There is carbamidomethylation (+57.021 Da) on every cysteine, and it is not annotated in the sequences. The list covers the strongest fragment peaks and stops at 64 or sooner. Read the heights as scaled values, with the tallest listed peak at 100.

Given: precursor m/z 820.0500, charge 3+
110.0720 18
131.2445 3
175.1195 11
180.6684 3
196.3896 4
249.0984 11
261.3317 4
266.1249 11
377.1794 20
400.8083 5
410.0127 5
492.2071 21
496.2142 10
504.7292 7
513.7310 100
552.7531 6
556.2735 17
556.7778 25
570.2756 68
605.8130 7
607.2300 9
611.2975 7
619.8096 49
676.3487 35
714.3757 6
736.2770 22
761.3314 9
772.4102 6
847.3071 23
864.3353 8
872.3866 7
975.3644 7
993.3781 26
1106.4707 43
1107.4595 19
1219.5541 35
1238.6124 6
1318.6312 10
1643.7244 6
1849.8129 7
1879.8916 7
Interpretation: HQHGSHGGLDIVIIEQEDDSDR as its M+1 isotope 90%
Modified residues: none | Molecular formula: C101H157N33O39 | Calculated mass: 2456.1316 Da | Share of listed intensity explained: 78% | Bonds covered: 12 of 21 | Observed mass: 2457.128 Da (M+1 peak) | Order not fixed by the main ion series: H1-Q2, H3-D10, S20-D21
Peak identities:
110.0720	imm. H
175.1195	y1
249.0984	b2-NH3
266.1249	b2
377.1794	y3
492.2071	y4
504.7292	b10-H2O++
513.7310	b10++
570.2756	b11++
607.2300	y5
611.2975	b12-NH3++
619.8096	b12++
676.3487	b13++
736.2770	y6
847.3071	y7-NH3
864.3353	y7
975.3644	y8-H2O
993.3781	y8
1106.4707	y9
1219.5541	y10
1238.6124	b12
1318.6312	y11

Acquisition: The specimen is from Homo sapiens. Digestion protease: trypsin. How were the ions fragmented? By HCD.